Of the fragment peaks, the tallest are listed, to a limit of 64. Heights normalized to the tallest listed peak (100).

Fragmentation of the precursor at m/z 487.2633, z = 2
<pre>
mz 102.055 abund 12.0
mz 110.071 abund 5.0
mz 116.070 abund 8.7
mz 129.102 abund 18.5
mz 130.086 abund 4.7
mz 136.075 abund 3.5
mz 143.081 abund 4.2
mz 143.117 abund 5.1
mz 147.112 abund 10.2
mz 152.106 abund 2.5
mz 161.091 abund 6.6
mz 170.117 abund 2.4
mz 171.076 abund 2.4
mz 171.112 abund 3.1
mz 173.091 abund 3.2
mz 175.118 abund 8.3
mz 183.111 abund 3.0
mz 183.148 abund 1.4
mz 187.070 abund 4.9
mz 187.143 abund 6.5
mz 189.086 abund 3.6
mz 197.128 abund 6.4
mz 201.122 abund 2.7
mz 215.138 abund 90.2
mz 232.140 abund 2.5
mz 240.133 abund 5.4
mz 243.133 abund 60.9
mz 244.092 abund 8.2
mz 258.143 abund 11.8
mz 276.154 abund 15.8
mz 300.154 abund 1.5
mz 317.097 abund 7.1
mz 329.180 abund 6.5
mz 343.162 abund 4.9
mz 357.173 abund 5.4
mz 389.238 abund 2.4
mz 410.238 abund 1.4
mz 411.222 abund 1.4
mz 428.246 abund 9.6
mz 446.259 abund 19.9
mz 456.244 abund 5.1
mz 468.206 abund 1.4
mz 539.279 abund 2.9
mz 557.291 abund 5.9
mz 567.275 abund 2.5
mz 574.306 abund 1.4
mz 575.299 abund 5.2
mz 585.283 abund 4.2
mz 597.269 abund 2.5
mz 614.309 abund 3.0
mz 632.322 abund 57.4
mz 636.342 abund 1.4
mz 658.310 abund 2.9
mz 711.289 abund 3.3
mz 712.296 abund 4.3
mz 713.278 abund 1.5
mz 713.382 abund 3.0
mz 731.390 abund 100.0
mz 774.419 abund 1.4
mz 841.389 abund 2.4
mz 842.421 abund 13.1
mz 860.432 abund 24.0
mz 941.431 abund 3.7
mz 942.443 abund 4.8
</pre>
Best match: LEVGEGIEK (99%)
Error: -0.7 ppm
Share of listed intensity explained: 79%
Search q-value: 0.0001
From protein: Elongation factor Ts (tsf, Q9KPV3)
Protein positions: 256-264
Protein's organism: Vibrio cholerae
Measured neutral mass: 972.512 Da
Fragment annotation:
E immonium 102.055
y1-H2O 129.102
y1-NH3 130.086
int GI-CO 143.117
y1 147.112
int GI 171.112
int GE 187.070
a2 215.138
b2 243.133
int GEG 244.092
y2-H2O 258.143
y2 276.154
int EGI 300.154
int VGEG 343.162
int GEGI 357.173
y3 389.238
y4-H2O 428.246
y4 446.259
y5-H2O 557.291
b6-H2O 567.275
y5 575.299
b6 585.283
y6-H2O 614.309
y6 632.322
y7-H2O 713.382
y7 731.390
y8-H2O 842.421
y8 860.432

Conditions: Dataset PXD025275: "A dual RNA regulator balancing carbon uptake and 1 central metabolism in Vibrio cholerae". This one is from Vibrio cholerae O1 biovar El Tor str. N16961. Conditions of this sample: material: cell lysate immunoprecipitate; genotype: wild type with SPA-tagged vcdP over-expression plasmid; treatment: anti-FLAG pull-down; medium: LB; time: mid-log phase. Proteins were subjected to digestion with trypsin. The peptide ions were fragmented by HCD; the mass spectrometer was Q Exactive Plus.